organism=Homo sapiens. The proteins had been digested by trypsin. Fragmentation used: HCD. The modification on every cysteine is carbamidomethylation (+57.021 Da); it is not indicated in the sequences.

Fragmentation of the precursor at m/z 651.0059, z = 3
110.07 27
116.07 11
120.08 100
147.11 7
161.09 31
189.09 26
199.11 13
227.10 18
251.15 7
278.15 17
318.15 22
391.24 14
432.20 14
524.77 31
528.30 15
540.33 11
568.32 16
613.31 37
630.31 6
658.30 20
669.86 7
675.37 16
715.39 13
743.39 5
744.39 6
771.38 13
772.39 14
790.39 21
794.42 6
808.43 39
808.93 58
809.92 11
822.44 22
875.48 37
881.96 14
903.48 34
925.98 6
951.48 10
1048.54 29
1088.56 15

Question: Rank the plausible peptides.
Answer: TSFPGRGSIPEFFHIMK [very high, 99%]

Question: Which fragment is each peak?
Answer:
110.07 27 imm H
116.07 11 none
120.08 100 imm F
147.11 7 y1
161.09 31 a2
189.09 26 b2
199.11 13 internal PE-CO
227.10 18 internal PE
251.15 7 internal HI
278.15 17 y2
318.15 22 b3-H2O
391.24 14 y3
432.20 14 internal FFH
524.77 31 y8++
528.30 15 y4
540.33 11 none
568.32 16 internal PGRGSI
613.31 37 none
630.31 6 b12-NH3++
658.30 20 internal PEFFH
669.86 7 none
675.37 16 y5
715.39 13 none
743.39 5 none
744.39 6 none
771.38 13 internal PEFFHI
772.39 14 b8-H2O
790.39 21 b8
794.42 6 none
808.43 39 y14++
808.93 58 y14++ iso1
809.92 11 none
822.44 22 y6
875.48 37 a9
881.96 14 y15++
903.48 34 b9
925.98 6 none
951.48 10 y7
1048.54 29 y8
1088.56 15 none

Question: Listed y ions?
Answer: y1, y2, y3, y4, y5, y6, y7, y8, y14 and y15.